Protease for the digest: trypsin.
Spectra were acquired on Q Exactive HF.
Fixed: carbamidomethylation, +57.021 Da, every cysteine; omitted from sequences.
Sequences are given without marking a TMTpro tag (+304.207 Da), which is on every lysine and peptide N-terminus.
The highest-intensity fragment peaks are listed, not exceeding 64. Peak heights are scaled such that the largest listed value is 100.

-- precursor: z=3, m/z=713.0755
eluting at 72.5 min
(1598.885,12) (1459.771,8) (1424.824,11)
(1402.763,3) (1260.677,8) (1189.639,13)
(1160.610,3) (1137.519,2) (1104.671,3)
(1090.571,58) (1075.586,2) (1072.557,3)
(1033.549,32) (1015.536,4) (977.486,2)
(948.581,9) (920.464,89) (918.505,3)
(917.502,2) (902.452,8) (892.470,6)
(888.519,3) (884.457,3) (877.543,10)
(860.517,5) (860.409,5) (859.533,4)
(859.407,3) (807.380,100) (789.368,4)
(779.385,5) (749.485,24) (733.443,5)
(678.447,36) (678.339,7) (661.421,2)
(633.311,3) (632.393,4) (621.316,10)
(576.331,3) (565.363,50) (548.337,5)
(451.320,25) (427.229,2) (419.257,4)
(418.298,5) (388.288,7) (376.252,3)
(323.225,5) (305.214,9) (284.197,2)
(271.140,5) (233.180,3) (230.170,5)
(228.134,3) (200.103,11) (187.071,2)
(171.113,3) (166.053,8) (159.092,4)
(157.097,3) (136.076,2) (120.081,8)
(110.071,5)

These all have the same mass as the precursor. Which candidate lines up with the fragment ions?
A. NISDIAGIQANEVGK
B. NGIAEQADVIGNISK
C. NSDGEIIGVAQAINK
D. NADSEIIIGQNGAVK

C fits best. Matched fragment ions of the b and y series: 3 for A, 3 for B, 17 for C and 4 for D.

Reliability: confident
Annotated peaks:
- int GV, 157.10
- int IG, 171.11
- int GE, 187.07
- int AQ, 200.10
- int IN, 228.13
- int AQA, 271.14
- int IIG, 284.20
- intact tag, 305.21
- b1, 419.26
- int QAIN, 427.23
- y1, 451.32
- y2-NH3, 548.34
- y2, 565.36
- b3, 621.32
- y3-NH3, 661.42
- b4, 678.34
- y3, 678.45
- y4, 749.49
- a5, 779.39
- b5-H2O, 789.37
- b5, 807.38
- y5-NH3, 860.52
- y5, 877.54
- a6, 892.47
- b6-H2O, 902.45
- b6, 920.46
- y6, 948.58
- b7-H2O, 1015.54
- b7, 1033.55
- b8-H2O, 1072.56
- b8, 1090.57
- y8, 1104.67
- b9, 1189.64
- b10, 1260.68
- b12, 1459.77